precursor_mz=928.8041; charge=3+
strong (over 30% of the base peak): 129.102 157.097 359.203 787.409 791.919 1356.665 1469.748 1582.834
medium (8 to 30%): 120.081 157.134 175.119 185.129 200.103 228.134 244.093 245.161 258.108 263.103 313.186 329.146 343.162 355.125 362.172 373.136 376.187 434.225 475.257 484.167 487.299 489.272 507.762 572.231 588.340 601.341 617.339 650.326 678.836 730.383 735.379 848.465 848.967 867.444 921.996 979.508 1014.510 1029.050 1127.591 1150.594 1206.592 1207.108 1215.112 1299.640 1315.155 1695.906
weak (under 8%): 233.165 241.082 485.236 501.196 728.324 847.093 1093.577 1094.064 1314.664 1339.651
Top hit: [Carbamyl]-LAQENEVDFILLGGDLFHENKPSR
Probability: 99%
Calculated mass: 2783.3879 Da
Precursor error: +0.9 ppm
Share of listed intensity explained: 87%
Species: Homo sapiens
Precursor neutral mass: 2783.390 Da
Residues the ladder does not order: N5-E6, G14-D15, P22-S23
Peaks accounted for: 175.119 y1, 359.203 y3, 487.299 y4, 601.341 y5, 730.383 y6, 867.444 y7, 434.225 y7²⁺, 1014.510 y8, 507.762 y8²⁺, 1127.591 y9, 1299.640 y11, 650.326 y11²⁺, 1356.665 y12, 678.836 y12²⁺, 1469.748 y13, 735.379 y13²⁺, 1582.834 y14, 791.919 y14²⁺, 1695.906 y15, 848.465 y15²⁺, 921.996 y16²⁺, 979.508 y17²⁺, 1029.050 y18²⁺, 1150.594 y20²⁺, 1215.112 y21²⁺, 1314.664 y23²⁺, 157.097 b1, 228.134 b2, 485.236 b4, 728.324 b6, 1339.651 y12-NH3, 1206.592 y21-NH3²⁺, 129.102 a1, 200.103 int AQ, 244.093 int EN, 258.108 int QE, 263.103 int DF, 313.186 int KPS, 329.146 int AQE, 343.162 int NEV, 355.125 int ENE-H2O, 362.172 int VDF, 373.136 int ENE, 376.187 int DFI, 475.257 int VDFI, 489.272 int DFIL, 501.196 int QENE, 120.081 immonium F, 848.967 y15²⁺+i, 1315.155 y23²⁺+i

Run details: The sample originates from Homo sapiens. Digested with trypsin. Fragmentation mode: HCD.